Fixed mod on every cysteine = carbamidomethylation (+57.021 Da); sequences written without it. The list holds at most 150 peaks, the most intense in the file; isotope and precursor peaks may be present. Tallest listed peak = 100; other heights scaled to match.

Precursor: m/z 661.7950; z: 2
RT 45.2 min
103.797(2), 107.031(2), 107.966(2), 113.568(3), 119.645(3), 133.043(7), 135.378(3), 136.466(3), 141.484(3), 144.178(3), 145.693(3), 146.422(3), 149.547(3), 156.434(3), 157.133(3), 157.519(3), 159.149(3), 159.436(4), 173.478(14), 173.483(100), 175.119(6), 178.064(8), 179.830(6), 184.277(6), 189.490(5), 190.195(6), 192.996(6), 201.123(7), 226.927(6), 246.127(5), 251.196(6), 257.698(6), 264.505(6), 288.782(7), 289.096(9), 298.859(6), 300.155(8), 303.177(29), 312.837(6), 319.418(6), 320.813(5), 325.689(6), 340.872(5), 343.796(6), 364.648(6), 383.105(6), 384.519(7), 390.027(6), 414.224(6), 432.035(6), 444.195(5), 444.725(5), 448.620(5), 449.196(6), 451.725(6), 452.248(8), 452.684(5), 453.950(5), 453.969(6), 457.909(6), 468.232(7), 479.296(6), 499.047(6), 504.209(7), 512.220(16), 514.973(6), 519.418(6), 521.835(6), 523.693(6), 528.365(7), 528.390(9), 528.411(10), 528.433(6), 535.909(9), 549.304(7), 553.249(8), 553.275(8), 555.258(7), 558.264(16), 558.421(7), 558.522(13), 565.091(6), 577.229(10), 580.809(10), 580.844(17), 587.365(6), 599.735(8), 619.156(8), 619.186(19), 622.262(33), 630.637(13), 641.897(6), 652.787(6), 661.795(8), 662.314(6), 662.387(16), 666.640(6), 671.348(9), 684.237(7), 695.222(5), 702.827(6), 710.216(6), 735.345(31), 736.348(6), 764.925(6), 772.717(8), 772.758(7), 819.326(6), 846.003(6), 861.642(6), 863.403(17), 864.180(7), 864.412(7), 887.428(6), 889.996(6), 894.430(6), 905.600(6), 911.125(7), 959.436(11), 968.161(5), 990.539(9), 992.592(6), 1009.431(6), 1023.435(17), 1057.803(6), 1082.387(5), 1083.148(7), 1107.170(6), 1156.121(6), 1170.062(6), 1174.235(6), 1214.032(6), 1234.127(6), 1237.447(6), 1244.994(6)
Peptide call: ADICQLGM(+15.99)DQR - confident, 99%
Modifications: oxidation on M8; Molecular formula: C51H87N17O20S2; Monoisotopic mass: 1321.5755 Da; Share of listed intensity explained: 21%; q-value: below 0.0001; Taxon: Chlamydomonas reinhardtii
Fragment annotation: {"133.04": "immonium C(cam)", "175.12": "y1", "300.16": "b3", "303.18": "y2", "512.22": "y8(2+)", "558.26": "y5-64", "622.26": "y5", "652.79": "prec-18(2+)", "661.80": "prec(2+)", "671.35": "y6-64", "735.35": "y6", "736.35": "y6 isotope", "863.40": "y7", "864.41": "y7 isotope", "959.44": "y8-64", "1023.44": "y8"}

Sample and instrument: Organism(s): Chlamydomonas reinhardtii. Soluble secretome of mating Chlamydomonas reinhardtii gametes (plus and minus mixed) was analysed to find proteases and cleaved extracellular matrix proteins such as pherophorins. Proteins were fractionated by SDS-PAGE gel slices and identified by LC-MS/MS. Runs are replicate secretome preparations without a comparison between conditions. Conditions of this sample: material: soluble secretome of mating gametes; extract: SDS-PAGE gel slice, tryptic digest. Protease: trypsin. These are HCD spectra acquired on Orbitrap Fusion.